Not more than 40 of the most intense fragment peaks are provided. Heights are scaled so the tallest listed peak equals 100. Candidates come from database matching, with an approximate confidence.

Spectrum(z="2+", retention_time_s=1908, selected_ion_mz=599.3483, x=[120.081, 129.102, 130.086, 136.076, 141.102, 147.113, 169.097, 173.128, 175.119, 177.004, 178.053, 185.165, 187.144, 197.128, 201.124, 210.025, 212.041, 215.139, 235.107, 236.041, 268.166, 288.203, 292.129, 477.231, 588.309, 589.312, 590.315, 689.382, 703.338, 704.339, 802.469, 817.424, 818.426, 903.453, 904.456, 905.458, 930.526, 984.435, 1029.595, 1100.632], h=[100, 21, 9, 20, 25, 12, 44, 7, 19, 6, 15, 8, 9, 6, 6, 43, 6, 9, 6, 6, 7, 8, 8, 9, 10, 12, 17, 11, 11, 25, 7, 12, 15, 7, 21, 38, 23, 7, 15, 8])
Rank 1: PAVGAIVLTGGDK, probability 99%
Mods: none | Precursor error: +4.6 ppm | Explained intensity: 32% | Bond coverage: 8 of 12 | Taxon: Homo sapiens | Observed mass: 1196.682 Da | Cleavage: one end was not made by the enzyme | Stretches of unproven order: G4-A5, T9-D12
Ions assigned:
| m/z | ion |
|---|---|
| 129.10 | y1-H2O |
| 130.09 | y1-NH3 |
| 141.10 | a2 |
| 147.11 | y1 |
| 169.10 | b2 |
| 268.17 | b3 |
| 477.23 | y5 |
| 590.32 | y6 |
| 689.38 | y7 |
| 802.47 | y8 |
| 930.53 | y10 |
| 1029.60 | y11 |
| 1100.63 | y12 |

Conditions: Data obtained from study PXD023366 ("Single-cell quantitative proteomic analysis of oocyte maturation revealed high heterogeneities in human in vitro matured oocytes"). The sample is from Homo sapiens. Recorded for this sample: material: oocyte (single cell); time: metaphase II; treatment: in vitro maturation. Digested with trypsin. The spectra come from Q Exactive HF, and fragmentation was by HCD.